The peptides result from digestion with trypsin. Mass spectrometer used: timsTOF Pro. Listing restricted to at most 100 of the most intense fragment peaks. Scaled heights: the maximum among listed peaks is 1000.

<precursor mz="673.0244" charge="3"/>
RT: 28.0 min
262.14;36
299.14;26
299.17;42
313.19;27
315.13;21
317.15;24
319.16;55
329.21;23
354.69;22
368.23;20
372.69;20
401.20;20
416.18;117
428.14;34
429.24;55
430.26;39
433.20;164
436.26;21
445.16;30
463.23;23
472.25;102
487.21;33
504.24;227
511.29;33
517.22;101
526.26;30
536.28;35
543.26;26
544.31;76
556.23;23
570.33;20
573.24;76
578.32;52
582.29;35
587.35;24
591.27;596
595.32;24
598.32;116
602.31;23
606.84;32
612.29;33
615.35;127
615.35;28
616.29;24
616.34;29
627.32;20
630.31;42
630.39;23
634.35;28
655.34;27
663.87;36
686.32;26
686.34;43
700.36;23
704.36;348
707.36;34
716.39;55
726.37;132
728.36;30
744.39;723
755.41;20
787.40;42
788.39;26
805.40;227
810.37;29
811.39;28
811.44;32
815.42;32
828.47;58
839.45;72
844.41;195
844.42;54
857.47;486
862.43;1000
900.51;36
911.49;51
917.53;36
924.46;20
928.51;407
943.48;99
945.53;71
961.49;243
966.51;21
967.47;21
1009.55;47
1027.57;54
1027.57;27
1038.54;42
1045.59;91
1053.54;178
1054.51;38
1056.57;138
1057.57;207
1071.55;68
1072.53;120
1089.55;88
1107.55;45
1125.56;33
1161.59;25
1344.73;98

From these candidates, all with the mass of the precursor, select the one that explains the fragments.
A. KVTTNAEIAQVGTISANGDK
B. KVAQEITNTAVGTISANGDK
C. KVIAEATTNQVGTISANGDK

Choice A, KVTTNAEIAQVGTISANGDK. The matched b and y ions number 22 for A, 12 for B and 15 for C.

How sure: 0.99
Assigned peaks: 262.14 (y2); 299.14 (TTN-18 internal); 299.17 (b6-18(2+)); 313.19 (IAQ internal); 315.13 (NAE internal); 317.15 (TTN internal); 319.16 (y3); 329.21 (b3); 372.69 (b7(2+)); 416.18 (y4-17); 429.24 (b8(2+)); 430.26 (b4); 433.20 (y4); 472.25 (y10-18(2+)); 487.21 (y5-17); 504.24 (y5); 536.28 (y11-18(2+)); 544.31 (b5); 578.32 (b11(2+)); 587.35 (a6); 591.27 (y6); 598.32 (b6-17); 606.84 (b12(2+)); 615.35 (b6); 686.34 (y7-18); 704.36 (y7); 716.39 (a7); 726.37 (b7-18); 744.39 (b7); 787.40 (y8-18); 805.40 (y8); 839.45 (b8-18); 844.42 (y9-18); 857.47 (b8); 862.43 (y9); 900.51 (a9); 911.49 (b9-17); 928.51 (b9); 943.48 (y10-18); 961.49 (y10); 1038.54 (b10-18); 1056.57 (b10); 1071.55 (y11-18); 1072.53 (y11-17); 1089.55 (y11)